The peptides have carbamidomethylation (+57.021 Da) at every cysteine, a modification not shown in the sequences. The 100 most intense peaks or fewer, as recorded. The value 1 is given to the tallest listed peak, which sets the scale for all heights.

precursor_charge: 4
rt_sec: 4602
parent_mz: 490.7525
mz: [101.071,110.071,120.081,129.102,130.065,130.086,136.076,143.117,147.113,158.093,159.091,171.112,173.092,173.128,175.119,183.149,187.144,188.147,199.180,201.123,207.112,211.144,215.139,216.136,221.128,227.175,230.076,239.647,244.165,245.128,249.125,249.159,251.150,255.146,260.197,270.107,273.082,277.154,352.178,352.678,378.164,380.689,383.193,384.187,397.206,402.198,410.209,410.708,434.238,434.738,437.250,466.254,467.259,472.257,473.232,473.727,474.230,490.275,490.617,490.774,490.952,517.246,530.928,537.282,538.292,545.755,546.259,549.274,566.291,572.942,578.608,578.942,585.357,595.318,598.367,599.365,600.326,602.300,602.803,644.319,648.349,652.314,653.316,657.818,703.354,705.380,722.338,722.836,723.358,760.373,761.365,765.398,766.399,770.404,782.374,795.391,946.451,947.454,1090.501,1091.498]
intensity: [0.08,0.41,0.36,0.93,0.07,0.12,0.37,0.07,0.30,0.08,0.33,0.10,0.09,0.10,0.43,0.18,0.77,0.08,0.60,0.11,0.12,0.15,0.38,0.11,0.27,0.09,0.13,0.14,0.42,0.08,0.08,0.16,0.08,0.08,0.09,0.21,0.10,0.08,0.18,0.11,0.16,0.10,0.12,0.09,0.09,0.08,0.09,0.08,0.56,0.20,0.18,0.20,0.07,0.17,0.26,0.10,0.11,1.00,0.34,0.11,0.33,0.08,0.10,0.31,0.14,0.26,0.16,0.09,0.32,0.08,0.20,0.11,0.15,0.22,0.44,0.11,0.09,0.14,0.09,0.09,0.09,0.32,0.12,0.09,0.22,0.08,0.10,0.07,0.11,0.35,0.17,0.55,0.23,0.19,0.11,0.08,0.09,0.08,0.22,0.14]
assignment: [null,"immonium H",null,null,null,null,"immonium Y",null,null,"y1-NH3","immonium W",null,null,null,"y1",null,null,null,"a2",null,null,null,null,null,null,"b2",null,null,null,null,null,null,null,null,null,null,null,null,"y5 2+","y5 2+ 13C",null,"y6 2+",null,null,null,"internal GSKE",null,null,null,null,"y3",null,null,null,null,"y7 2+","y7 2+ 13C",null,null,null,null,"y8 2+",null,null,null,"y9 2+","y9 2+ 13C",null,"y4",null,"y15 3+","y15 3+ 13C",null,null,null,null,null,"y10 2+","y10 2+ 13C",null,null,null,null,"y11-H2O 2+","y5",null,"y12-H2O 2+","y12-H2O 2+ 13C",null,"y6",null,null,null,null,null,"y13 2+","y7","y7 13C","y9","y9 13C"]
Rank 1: LLGSKEEIGSWGHEYVR
Conf.: 0.99
Alternatives: none
Modifications: none | Formula: C88H134N24O27 | Calculated monoisotopic mass: 1958.9850 Da | Precursor error: -2.1 ppm | Explained intensity: 30% | Bonds covered: 11 of 16 | Protein match: RPN1 N-terminal domain-containing protein (DPMN_010339, A0A9D4S0V8) | Position in protein: 126-142 | Observed mass: 1958.981 Da

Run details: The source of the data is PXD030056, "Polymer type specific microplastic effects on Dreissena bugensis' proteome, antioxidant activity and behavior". Organism of origin: Dreissena rostriformis bugensis. The protein sample was treated with trypsin for digestion. MS instrument: Q Exactive HF-X.